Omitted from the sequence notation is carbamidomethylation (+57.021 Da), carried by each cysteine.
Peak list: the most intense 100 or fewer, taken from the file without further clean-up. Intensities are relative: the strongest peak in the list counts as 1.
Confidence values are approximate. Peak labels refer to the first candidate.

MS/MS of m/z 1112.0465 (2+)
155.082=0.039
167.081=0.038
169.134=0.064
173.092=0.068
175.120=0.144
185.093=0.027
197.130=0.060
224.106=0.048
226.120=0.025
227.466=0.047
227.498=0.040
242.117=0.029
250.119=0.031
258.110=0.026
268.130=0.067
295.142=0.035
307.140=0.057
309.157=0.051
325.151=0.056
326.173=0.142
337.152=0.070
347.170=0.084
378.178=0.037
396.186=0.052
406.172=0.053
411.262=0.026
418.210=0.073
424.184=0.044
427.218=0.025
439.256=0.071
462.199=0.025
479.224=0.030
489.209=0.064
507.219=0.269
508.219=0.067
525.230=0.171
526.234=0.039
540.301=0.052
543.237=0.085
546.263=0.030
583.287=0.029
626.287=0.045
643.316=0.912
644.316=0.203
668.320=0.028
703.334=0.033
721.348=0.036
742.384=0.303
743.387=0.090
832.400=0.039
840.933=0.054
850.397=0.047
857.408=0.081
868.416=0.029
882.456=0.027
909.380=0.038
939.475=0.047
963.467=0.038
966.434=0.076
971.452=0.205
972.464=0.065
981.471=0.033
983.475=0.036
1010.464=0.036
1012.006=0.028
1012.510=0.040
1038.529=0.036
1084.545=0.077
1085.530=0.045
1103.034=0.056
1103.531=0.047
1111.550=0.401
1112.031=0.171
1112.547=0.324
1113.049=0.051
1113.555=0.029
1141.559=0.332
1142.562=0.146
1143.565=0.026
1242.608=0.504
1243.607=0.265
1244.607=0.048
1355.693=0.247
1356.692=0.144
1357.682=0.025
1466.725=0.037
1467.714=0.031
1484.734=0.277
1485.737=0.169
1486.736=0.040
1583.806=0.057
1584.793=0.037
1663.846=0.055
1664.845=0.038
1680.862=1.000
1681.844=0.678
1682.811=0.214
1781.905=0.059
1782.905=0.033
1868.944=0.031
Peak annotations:
- y1 +R, 175.120
- y3 +GD, 347.170
- y4 +A, 418.210
- y5 +Q, 546.263
- y6 +P, 643.316
- y7 +V, 742.384
- y8 +D, 857.408
- y9 +N, 971.452
- y10 +L, 1084.545
- y11 +G, 1141.559
- y12 +T, 1242.608
- y13 +I, 1355.693
- y14 +E, 1484.734
- y15 +V, 1583.806
- y16 +P, 1680.862
- y16++, 840.933
- y17 +T, 1781.905
- y18 +S, 1868.944
- y20++ +GP, 1012.006
- b3 +EAG, 258.110
- b6 +PST, 543.237
- b9 +PVE, 868.416
- y6-NH3, 626.287
- y14-H2O, 1466.725
- y16-NH3, 1663.846
- y17-H2O++, 882.456
- y21-H2O++, 1038.529
- b4-H2O, 337.152
- b5-H2O, 424.184
- b6-H2O, 525.230
- b8-H2O, 721.348
- b9-H2O, 850.397
- b10-H2O, 963.467
- a2, 173.092
- precursor-H2O++, 1103.034
- int GP, 155.082
- int PS-H2O, 167.081
- int PV-CO, 169.134
- int PS, 185.093
- int PV, 197.130
- int PQ, 226.120
- int PVE, 326.173
- int TPVE, 427.218
- int PVEI, 439.256
- int PVEIT, 540.301
- b6-H2O 13C, 526.234
- y6 13C, 644.316
- y7 13C, 743.387
- y9 13C, 972.464
- y20++ 13C, 1012.510
- precursor-H2O++ 13C, 1103.531
- y11 13C, 1142.562
- y11 13C2, 1143.565
- y12 13C, 1243.607
- y12 13C2, 1244.607
- y13 13C, 1356.692
- y14 13C, 1485.737
- y14 13C2, 1486.736
- y16-NH3 13C, 1664.845
- y17 13C, 1782.905
Best candidate: EAGPSTPVEITGLNDVPQAGDR (99%)
Mods: none; Theoretical neutral mass: 2222.0815 Da; Precursor mass error: -1.4 ppm; Matched intensity: 68%; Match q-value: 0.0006; Observed mass: 2222.078 Da; Order not fixed by the main ion series: E1-A2, G20-D21

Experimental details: Protease used: trypsin. Which instrument and fragmentation? Q Exactive HF and HCD.